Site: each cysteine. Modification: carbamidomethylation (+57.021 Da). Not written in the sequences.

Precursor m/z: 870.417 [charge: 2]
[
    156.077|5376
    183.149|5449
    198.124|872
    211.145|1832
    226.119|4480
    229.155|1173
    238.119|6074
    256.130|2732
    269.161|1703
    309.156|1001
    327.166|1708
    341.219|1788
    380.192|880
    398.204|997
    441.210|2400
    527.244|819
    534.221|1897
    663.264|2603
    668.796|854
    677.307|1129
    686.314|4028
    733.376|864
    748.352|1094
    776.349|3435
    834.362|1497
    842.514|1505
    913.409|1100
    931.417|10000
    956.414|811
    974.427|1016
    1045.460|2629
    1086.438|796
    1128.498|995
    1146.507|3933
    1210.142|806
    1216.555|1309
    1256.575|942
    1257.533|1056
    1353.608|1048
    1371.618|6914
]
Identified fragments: {"y8": 931.417, "y12": 1371.618, "b3-H2O": 238.119, "internal PI-CO": 183.149, "y1": 156.077, "internal PQ": 226.119, "y12++": 686.314, "y10": 1146.507, "b3": 256.130, "y9": 1045.460, "internal PGSYEE": 663.264, "internal PQTN": 441.210, "internal PGSYE": 534.221, "internal PI": 211.145, "internal PQT": 327.166, "y2": 269.161, "y7": 834.362, "y12-H2O++": 677.307, "y8-H2O": 913.409, "y11-NH3": 1257.533, "y12-H2O": 1353.608, "internal PQT-H2O": 309.156, "y3": 398.204, "y10-H2O": 1128.498, "y3-H2O": 380.192, "internal PQ-CO": 198.124, "y4": 527.244}
Assignment: ASPIPQTNPGSYEELH (firm)
Mods: none | Theoretical neutral mass: 1738.8162 Da | Bonds covered: 10 of 15 | Taxon: Caenorhabditis elegans | Neutral mass: 1738.819 Da

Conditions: Sample species: Caenorhabditis elegans. Sample details: strain: syp-4::ha(ie29); gfp::cosa-1(meIs8); genotype: HA-tagged SYP-4, GFP-tagged COSA-1; material: meiotic nuclei from germline; time: young adult (48 hours after L1); medium: peptone-enriched nematode growth medium with E. coli OP50; treatment: bait: anti-HA antibody (SYP-4::HA); extract: anti-HA immunoprecipitation, in-gel digestion. The peptides come from proteins digested with chymotrypsin.